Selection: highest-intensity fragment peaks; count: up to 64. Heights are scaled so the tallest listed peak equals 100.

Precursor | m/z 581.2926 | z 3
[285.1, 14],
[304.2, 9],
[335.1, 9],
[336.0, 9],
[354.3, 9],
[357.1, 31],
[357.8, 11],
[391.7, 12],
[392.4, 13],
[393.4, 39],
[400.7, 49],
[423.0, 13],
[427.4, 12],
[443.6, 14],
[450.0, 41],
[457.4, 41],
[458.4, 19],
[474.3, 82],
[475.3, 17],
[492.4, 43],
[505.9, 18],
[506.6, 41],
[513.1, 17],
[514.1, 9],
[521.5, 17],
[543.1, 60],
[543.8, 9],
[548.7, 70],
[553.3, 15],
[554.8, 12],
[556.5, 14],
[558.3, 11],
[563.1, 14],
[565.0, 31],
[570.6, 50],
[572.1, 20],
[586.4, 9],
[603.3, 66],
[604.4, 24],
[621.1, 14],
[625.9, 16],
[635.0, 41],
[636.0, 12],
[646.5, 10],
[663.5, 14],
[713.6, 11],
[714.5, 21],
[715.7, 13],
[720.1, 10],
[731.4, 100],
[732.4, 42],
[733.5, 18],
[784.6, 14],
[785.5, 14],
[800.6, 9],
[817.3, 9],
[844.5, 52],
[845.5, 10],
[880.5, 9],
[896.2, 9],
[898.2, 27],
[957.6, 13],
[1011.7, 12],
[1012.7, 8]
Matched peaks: y2 +ER = 304.2 | y4 +GL = 474.3 | y5 +E = 603.3 | y6 +Q = 731.4 | y7 +L = 844.5 | y7++ = 423.0 | y8 +I = 957.6 | b2 +RK = 285.1 | b6++ = 393.4 | b7++ +I = 450.0 | b8++ +L = 506.6 | b9++ +Q = 570.6 | b10++ +E = 635.0 | b11++ +G = 663.5 | b12++ +L = 720.1 | b3-H3PO4 = 354.3 | b7-H3PO4++ = 400.7 | b8-H3PO4++ = 457.4 | b9-H3PO4++ = 521.5 | b10-H2O++ = 625.9 | b13++ or y13-H2O++ = 784.6 | p-H3PO4+++ = 548.7 | y4 13C = 475.3 | y5 13C = 604.4 | y6 13C = 732.4 | y7 13C = 845.5
Proposed peptide: RKS[Phospho]FADILQEGLER
Posterior probability: 99%
Other candidates: none close
Modified residues: phosphorylation on S3
Molecular formula: C72H121N22O26P
Bonds covered: 8 of 13
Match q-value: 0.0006
Stretches of unproven order: R1-K2, S3-D6, E13-R14

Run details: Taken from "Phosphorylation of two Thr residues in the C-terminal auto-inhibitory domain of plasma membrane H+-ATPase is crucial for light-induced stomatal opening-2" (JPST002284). The sample analysed here came from Arabidopsis thaliana. The sample: material: guard cell protoplasts; extract: phosphopeptide enrichment (HAMMOC titania). Digestion: trypsin. The measurements were made on LTQ Orbitrap. Expect fragment mass errors of up to 0.5 m/z.